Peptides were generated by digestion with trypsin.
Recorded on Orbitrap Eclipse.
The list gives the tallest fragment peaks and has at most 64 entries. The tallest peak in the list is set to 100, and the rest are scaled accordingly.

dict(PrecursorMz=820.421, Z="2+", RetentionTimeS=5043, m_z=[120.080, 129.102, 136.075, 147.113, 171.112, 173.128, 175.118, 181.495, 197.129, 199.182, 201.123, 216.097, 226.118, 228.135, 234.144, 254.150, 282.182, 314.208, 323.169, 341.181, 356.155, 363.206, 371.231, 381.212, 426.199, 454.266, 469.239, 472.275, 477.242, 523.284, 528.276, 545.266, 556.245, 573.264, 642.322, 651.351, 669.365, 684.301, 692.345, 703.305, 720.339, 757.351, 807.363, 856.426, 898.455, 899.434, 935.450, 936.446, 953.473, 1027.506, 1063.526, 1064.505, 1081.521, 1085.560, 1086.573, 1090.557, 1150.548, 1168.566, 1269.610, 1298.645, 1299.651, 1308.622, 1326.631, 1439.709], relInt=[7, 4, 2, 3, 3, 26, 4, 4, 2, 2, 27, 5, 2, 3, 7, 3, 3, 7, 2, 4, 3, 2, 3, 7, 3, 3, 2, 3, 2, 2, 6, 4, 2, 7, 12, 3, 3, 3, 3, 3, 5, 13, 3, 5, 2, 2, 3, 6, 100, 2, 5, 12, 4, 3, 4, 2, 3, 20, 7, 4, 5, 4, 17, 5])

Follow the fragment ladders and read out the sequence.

A precursor at m/z 820.421 with charge 2+ means a neutral mass of 1638.827 Da.

Here is the y series, read from the C-terminus and starting from water plus a proton (19.018):
y1 147.113: +128.095 = K
y2 234.144: +87.031 = S
y3 381.212: +147.068 = F
y4 528.276: +147.064 = F
y5 642.322: +114.046 = N
y6 757.351: +115.029 = D
y7 856.426: +99.075 = V
y8 953.473: +97.047 = P
y9 1081.521: +128.048 = Q
y10 1168.566: +87.045 = S
y11 1269.610: +101.044 = T
y12 1326.631: +57.021 = G
y13 1439.709: +113.078 = L/I
Beyond the last y ion, up to the whole peptide (MH+): 200.13 = a gap consistent with L/I + S, or T + V

We read the b series from the N-terminus, starting from a proton (1.007):
b2 201.123: +200.116 = a gap consistent with L/I + S, or T + V
b3 314.208: +113.085 = L/I
b4 371.231: +57.023 = G
b5 472.275: +101.044 = T

Putting the steps together: {200.116}LGTSQPVDNFFSK. This is not a full sequence. L stands for leucine or isoleucine, which have the same mass.

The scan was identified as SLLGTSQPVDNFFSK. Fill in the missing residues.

- SL: calculated 200.116, observed 200.116
Whole peptide: calculated 1638.825 Da, measured 1638.827.

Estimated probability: 99%
Annotated peaks: imm(F) 120.080 | y1-H2O 129.102 | y1 147.113 | int. LG 171.112 | a2 173.128 | int. PV 197.129 | b2 201.123 | int. SQ 216.097 | int. QP 226.118 | y2 234.144 | b3 314.208 | y3-H2O 363.206 | b4 371.231 | y3 381.212 | int. PVDN 426.199 | b5-H2O 454.266 | b5 472.275 | y8++ 477.242 | y4 528.276 | int. PVDNF 573.264 | y5 642.322 | b7-H2O 669.365 | int. PVDNFF 720.339 | y6 757.351 | y7 856.426 | y8-H2O 935.450 | y8-NH3 936.446 | y8 953.473 | y9-H2O 1063.526 | y9-NH3 1064.505 | y9 1081.521 | y10-H2O 1150.548 | y10 1168.566 | y11 1269.610 | y12-H2O 1308.622 | y12 1326.631 | y13 1439.709